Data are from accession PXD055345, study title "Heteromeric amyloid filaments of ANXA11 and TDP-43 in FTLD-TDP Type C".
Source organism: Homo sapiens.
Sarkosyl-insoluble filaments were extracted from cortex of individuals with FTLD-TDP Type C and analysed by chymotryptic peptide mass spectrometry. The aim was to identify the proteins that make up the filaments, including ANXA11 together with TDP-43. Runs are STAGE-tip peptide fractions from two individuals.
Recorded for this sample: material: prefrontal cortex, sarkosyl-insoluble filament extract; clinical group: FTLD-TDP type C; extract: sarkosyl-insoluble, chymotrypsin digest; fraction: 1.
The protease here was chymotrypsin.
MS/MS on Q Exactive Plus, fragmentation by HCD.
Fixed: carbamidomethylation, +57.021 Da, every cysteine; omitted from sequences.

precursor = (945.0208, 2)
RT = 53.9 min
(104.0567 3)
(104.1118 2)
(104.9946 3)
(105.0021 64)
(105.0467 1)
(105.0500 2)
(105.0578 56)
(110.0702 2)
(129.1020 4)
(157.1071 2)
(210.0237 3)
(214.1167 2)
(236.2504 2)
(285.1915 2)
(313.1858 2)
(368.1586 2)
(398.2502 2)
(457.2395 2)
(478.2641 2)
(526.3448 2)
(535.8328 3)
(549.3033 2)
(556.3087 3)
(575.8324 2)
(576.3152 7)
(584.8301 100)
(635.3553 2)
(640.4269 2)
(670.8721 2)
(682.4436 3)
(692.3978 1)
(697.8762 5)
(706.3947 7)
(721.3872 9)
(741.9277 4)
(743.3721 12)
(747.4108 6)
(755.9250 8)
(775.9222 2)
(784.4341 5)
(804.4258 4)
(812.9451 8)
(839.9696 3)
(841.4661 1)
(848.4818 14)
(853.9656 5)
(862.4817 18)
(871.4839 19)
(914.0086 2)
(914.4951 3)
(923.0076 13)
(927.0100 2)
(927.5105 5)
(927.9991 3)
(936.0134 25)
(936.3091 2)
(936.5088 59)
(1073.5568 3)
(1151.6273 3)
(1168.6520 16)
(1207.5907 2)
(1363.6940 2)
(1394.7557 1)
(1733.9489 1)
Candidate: RLQKRGTGGVDTAAVGGVF [99%]
Modifications: none; Molecular formula: C81H137N27O25; Calculated mass: 1888.0279 Da; Error: -0.4 ppm; Intensity explained: 55%; Bonds covered: 11 of 18; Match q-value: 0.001; Species: Homo sapiens; Neutral mass: 1888.027 Da
Peak identities: 478.2641 y5; 549.3033 y6 +A; 721.3872 y8 +TA; 1207.5907 y14; 1363.6940 y15 +R; 398.2502 b3 +RLQ; 526.3448 b4 +K; 682.4436 b5 +R; 1168.6520 b11; 584.8301 b11^2+; 635.3553 b12^2+ +T; 670.8721 b13^2+ +A; 706.3947 b14^2+ +A; 755.9250 b15^2+ +V; 784.4341 b16^2+ +G; 812.9451 b17^2+ +G; 862.4817 b18^2+ +V; 1151.6273 b11-NH3; 576.3152 b11-NH3^2+; 1394.7557 b14-NH3; 697.8762 b14-NH3^2+; 747.4108 b15-NH3^2+; 775.9222 b16-NH3^2+; 804.4258 b17-NH3^2+; 853.9656 b18-NH3^2+; 936.0134 parent-H2O^2+; 936.5088 parent-NH3^2+; 214.1167 GGV internal; 313.1858 VGGV internal